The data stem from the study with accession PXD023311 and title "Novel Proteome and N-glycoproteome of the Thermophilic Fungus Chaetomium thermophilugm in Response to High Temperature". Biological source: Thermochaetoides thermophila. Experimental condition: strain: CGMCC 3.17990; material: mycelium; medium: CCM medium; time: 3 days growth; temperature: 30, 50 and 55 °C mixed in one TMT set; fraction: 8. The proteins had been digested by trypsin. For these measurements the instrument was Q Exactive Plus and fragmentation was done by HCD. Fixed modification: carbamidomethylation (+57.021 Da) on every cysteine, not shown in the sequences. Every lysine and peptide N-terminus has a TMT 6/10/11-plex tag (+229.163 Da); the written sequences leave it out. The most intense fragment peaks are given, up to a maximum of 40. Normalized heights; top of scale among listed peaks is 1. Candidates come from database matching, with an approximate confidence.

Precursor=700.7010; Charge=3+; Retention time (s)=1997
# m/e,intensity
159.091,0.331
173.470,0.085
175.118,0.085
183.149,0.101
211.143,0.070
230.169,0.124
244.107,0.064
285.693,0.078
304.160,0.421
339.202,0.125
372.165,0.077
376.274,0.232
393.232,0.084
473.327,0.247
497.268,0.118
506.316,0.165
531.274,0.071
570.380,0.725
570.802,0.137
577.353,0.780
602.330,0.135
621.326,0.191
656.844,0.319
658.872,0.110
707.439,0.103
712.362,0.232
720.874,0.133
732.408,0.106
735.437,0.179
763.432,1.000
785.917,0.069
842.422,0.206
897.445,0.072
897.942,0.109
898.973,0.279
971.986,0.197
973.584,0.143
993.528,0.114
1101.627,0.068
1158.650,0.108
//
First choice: WDKWEIFFADER
Probability: 99%
Also possible: n/a
Mods: only the fixed ones
Precursor error: -3.3 ppm
Bond coverage: 6 of 11
Protein match: 6-phosphogluconolactonase (CTHT_0025400, G0S5Y8)
Position in protein: 68-79
Observed mass: 2099.081 Da
Interpreted peaks: 159.09 [Imm-W], 175.12 [y1+], 230.17 [tag ion], 304.16 [y2+], 531.27 [b2+], 602.33 [b5++], 658.87 [b6++], 732.41 [b7++], 897.45 [y7+], 898.97 [b10++]